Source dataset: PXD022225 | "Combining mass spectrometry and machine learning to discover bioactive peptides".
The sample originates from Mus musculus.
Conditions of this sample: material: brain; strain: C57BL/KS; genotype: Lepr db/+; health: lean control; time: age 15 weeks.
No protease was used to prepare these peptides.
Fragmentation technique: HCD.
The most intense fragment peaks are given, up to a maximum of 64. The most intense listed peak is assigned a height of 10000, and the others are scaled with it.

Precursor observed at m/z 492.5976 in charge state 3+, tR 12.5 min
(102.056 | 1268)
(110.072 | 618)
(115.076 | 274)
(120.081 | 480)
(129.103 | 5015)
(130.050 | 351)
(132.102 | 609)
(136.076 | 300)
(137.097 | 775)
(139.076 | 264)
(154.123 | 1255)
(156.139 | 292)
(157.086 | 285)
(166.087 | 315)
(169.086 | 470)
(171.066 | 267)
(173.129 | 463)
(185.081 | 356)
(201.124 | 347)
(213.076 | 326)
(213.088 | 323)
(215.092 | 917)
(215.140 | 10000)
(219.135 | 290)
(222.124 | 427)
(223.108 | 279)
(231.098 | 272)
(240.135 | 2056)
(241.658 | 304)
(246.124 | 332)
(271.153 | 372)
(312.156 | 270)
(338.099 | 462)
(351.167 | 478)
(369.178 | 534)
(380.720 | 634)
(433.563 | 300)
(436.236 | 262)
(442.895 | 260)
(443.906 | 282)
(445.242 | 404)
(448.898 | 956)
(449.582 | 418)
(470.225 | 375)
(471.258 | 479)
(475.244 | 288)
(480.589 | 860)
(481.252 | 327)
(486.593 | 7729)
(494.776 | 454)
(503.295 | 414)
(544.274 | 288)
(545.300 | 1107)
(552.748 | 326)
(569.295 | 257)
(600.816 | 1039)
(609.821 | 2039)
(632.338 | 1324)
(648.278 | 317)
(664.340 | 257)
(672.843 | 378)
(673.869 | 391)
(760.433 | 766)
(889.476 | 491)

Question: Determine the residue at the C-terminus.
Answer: That is leucine or isoleucine (L/I).

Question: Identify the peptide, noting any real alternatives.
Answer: EKETVEKERQSI
Posterior probability: 0.99
Alternative assignments: none close

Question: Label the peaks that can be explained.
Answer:
a1 102.056
y1 132.102
y2-H2O 201.124
int. ET-H2O 213.088
y2 219.135
int. ET 231.098
b2-H2O 240.135
b3-H2O 369.178
y6^2 380.720
y7-H2O^2 436.236
y7^2 445.242
y11^3 449.582
b4-H2O 470.225
precursor-H2O^3 486.593
y8^2 494.776
y4 503.295
y9^2 545.300
b5-H2O 569.295
y10-H2O^2 600.816
y10^2 609.821
y5 632.338
b11^2 672.843
y11^2 673.869
y6 760.433
y7 889.476